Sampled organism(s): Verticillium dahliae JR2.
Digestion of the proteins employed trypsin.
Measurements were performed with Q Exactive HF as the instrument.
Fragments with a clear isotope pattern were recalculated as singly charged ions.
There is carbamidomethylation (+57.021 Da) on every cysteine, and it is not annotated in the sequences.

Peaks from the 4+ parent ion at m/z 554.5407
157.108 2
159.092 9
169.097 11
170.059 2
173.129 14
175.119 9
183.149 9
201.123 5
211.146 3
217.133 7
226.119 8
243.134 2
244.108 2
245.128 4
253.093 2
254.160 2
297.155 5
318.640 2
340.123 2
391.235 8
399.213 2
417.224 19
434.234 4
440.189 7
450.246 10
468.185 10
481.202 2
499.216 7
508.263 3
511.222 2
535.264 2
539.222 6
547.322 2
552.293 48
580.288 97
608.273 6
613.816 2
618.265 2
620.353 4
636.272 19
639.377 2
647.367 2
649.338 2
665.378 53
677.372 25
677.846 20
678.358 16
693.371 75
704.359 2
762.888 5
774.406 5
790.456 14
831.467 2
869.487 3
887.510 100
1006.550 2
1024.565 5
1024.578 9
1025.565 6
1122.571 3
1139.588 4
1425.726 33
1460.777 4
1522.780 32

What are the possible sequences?
RPYYIPAGASDHPLGGLGFAR (prob. 0.99)

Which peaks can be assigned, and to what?
y9 (887.51); b4 (580.29); b5 (693.37); a5 (665.38); a4 (552.29); y15 (1425.73); y16 (1522.78); y7 (677.37); y14++ (677.85); b3 (417.22); y8 (790.46); int. PA (169.10); y4 (450.25); y1 (175.12); int. IP-CO (183.15); int. PAG (226.12); int. PAGASD (499.22); y10 13C (1025.57); y10 (1024.57); int. PAGA (297.16); y6 (620.35); y11 (1139.59); y16+++ (508.26); int. IP (211.15); y11-NH3 (1122.57); y12++ (613.82); int. DH (253.09); y13++ (649.34); int. SDH (340.12); y15-H2O++ (704.36); b2 (254.16); b3-H2O (399.21); y1-H2O (157.11)

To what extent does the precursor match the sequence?
The error is +0.1 ppm relative to the theoretical m/z of 554.5406.

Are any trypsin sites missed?
No, none.

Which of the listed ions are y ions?
y1, y4, y6, y7, y8, y9, y10, y11, y12, y13, y14, y15 and y16.

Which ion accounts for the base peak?
The identity of the m/z 887.510 peak is y9: the last 9 residues (PLGGLGFAR), charge 1+.